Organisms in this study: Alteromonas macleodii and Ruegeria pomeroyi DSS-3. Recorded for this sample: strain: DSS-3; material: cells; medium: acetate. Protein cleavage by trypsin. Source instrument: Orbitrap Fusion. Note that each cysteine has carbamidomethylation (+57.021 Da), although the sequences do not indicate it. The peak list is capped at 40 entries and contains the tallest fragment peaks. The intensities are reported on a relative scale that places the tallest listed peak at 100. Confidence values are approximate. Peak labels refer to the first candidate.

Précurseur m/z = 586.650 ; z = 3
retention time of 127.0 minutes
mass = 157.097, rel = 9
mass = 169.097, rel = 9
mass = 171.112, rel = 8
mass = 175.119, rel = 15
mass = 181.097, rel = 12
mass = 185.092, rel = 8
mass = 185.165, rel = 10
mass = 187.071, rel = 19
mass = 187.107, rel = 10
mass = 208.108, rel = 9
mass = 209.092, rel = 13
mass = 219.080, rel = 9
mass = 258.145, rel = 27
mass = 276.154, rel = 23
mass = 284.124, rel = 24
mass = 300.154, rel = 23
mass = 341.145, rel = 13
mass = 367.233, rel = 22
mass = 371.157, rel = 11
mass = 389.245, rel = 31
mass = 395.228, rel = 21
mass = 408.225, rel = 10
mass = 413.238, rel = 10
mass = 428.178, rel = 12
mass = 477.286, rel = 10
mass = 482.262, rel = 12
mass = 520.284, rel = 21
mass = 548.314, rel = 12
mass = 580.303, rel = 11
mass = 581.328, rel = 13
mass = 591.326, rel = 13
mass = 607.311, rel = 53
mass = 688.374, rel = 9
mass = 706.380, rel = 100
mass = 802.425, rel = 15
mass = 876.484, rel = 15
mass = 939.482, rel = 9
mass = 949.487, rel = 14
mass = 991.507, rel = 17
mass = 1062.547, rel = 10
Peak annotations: y6 = 706.380; y5 = 607.311; y2-H2O = 258.145; internal PAD = 284.124; b3 = 300.154; y2 = 276.154; y4 = 520.284; b4-H2O = 395.228; b2 = 187.071; y9 = 991.507; y8 = 876.484; b6-H2O = 581.328; internal PADG = 341.145; y11 2+ = 580.303; internal SPAD = 371.157; y10 = 1062.547; b4 = 413.238; internal VS = 187.107; internal SP-CO = 157.097; b10 = 939.482; y6-H2O = 688.374; internal SM = 219.080; internal PA = 169.097; internal GL = 171.112; internal SP = 185.092
Assignment: EGLIVSPADGIVSMIEK (99%)
Modifications: none
Chemical formula: C77H132N18O26S
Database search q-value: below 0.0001
From protein: Phosphatidylserine decarboxylase proenzyme (psd, Q5LKT7)
Location: 62-78
Species: Ruegeria pomeroyi
Stretches of unproven order: E1-G2, V5-S6, M14-I15, E16-K17